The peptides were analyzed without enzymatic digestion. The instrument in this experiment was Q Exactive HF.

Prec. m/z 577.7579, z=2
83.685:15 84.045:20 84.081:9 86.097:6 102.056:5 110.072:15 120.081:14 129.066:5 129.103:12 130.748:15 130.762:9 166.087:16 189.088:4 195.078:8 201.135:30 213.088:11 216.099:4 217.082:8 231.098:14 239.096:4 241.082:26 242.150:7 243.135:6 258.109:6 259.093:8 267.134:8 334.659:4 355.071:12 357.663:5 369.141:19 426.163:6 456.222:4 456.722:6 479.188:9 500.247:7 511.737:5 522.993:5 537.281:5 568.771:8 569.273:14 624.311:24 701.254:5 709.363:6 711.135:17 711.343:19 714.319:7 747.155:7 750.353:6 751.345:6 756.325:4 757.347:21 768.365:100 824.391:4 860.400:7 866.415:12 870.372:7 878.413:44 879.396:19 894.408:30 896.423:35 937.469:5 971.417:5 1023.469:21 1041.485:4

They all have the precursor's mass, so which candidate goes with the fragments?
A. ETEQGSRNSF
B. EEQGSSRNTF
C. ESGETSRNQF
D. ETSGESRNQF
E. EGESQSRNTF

Option B. Counting the matched b and y ions gives 2 for A, 8 for B, 2 for C, 2 for D and 4 for E.

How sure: firm, 99%
Peak assignments: immonium E-H2O (84.045), a1+ (102.056), immonium F (120.081), y1+ (166.087), internal-NT (216.099), a2+ (231.098), b2-H2O+ (241.082), internal-EQ (258.109), b2+ (259.093), y2+ (267.134), b3-H2O+ (369.141), b4-H2O+ (426.163), y4+ (537.281), y5+ (624.311), y6+ (711.343), y7-H2O+ (750.353), y7-NH3+ (751.345), b7-H2O+ (756.325), y7+ (768.365), b8-H2O+ (870.372), y8-H2O+ (878.413), y8-NH3+ (879.396), y8+ (896.423), b9-H2O+ (971.417)